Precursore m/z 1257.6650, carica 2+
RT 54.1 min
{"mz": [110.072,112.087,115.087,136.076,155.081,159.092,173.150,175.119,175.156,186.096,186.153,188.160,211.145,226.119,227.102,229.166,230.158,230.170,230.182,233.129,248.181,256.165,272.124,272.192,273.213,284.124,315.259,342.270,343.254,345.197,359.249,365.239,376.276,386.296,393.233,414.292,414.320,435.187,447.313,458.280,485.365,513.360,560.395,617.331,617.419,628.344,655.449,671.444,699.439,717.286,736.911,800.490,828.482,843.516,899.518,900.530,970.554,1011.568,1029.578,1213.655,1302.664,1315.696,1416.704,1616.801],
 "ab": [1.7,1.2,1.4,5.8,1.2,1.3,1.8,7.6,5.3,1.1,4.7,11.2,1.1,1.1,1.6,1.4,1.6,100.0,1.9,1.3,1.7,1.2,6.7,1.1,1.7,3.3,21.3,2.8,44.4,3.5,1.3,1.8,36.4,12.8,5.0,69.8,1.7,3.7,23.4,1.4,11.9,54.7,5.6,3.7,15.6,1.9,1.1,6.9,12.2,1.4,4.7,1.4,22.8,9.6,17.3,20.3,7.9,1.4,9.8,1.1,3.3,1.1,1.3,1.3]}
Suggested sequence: [TMT6plex]-LAVWEAAQNGTDEGPEGLAK[TMT6plex]
Estimated confidence: very strong
Other contenders: none
Calculated monoisotopic mass: 2513.3168 Da; Precursor mass error: -0.5 ppm; Explained intensity: 85%; Bonds covered: 15 of 19
Fragment annotation:
intact tag: 230.170
b2: 414.292
b3: 513.360
b1: 343.254
y1: 376.276
y2: 447.313
b5: 828.482
a1: 315.259
y7: 900.530
b6: 899.518
y4: 617.419
a2: 386.296
b4: 699.439
a3: 485.365
y8: 1029.578
y6: 843.516
b7: 970.554
a4: 671.444
EAA internal: 272.124
y3: 560.395
EGP internal: 284.124
y11: 1302.664
PE internal: 227.102
a5: 800.490
y8-H2O: 1011.568
Imm-W: 159.092
y1-NH3: 359.249
GP internal: 155.081

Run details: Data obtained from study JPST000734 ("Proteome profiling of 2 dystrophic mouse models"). Sample organism: Mus musculus. The protease here was trypsin. The instrument in this experiment was Q Exactive; ions were fragmented by HCD.